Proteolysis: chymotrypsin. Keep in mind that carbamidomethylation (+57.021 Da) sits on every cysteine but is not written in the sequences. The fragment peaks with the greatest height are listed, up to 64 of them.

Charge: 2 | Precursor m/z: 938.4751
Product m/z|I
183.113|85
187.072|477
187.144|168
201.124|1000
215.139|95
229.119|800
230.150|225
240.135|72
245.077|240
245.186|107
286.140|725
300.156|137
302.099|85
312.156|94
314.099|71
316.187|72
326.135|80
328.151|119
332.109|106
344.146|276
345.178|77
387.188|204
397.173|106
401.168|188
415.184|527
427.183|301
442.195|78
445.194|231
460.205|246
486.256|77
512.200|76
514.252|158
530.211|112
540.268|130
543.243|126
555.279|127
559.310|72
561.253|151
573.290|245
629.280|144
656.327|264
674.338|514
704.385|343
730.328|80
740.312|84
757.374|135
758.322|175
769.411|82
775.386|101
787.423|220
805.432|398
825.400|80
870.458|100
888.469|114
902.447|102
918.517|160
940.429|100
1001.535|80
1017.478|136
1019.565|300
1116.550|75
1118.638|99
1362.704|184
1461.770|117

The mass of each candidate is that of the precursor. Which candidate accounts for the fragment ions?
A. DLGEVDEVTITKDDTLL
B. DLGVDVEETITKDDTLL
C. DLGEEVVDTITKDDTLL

Answer: A
Matched b and y ion counts: 14 for A, 7 for B and 9 for C.

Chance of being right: 0.99
Peaks accounted for: y2+ 245.186; y6+ 704.385; y7+ 805.432; y8+ 918.517; y9+ 1019.565; y10+ 1118.638; y12+ 1362.704; y13+ 1461.770; b2+ 229.119; b3+ 286.140; b4+ 415.184; b5+ 514.252; b6+ 629.280; b7+ 758.322; y7-H2O+ 787.423; b4-H2O+ 397.173; b7-H2O+ 740.312; b9-H2O+ 940.429; a2+ 201.124; a4+ 387.188; a5+ 486.256; a7+ 730.328; internal GE 187.072; internal TI-CO 187.144; internal TI 215.139; internal TK 230.150; internal DE 245.077; internal LGE 300.156; internal DDT-H2O 314.099; internal TIT 316.187; internal EVD-H2O 326.135; internal DDT 332.109; internal EVD 344.146; internal TKD 345.178; internal GEVD 401.168; internal DEVT 445.194; internal TKDD 460.205